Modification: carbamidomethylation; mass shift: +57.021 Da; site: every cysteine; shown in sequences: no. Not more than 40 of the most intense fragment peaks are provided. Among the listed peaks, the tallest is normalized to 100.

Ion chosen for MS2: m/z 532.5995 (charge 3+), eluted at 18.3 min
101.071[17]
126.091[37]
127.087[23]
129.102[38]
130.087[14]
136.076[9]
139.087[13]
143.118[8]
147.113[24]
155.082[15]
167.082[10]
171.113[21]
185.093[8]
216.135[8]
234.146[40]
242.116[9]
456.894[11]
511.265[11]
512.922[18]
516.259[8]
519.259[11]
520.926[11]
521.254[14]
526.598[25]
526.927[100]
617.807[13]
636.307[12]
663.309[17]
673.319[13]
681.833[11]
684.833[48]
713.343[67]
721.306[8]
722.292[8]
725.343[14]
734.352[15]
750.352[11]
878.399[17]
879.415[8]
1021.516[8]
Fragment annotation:
| m/z | ion |
|---|---|
| 147.113 | y1 |
| 234.146 | y2 |
| 1021.516 | y9 |
| 511.265 | y9++ |
| 636.307 | y11++ |
| 684.833 | y12++ |
| 456.894 | y12+++ |
| 713.343 | y13++ |
| 171.113 | b1 |
| 617.807 | b11++ |
| 681.833 | b12++ |
| 725.343 | b13++ |
| 129.102 | y1-H2O |
| 130.087 | y1-NH3 |
| 216.135 | y2-H2O |
| 673.319 | b12-NH3++ |
| 143.118 | a1 |
| 526.598 | parent-H2O+++ |
| 526.927 | parent-NH3+++ |
| 127.087 | internal GP-CO |
| 155.082 | internal GP |
| 167.082 | internal PS-H2O |
| 185.093 | internal PS |
| 242.116 | internal GPS |
| 101.071 | immonium Q |
| 136.076 | immonium Y |
Candidate: [Acetyl]-KGPSYGMSREVQSK
Confidence in the match: 0.99
Molecular formula: C67H110N20O23S; Monoisotopic mass: 1594.7773 Da; Error: -0.4 ppm; Source protein: Transgelin (TAGLN, Q01995); Location: 4-17; Order not shown by the fragments: S4-Y5, G6-V11

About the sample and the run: Material from Homo sapiens was analysed. The spectra were recorded with HCD fragmentation.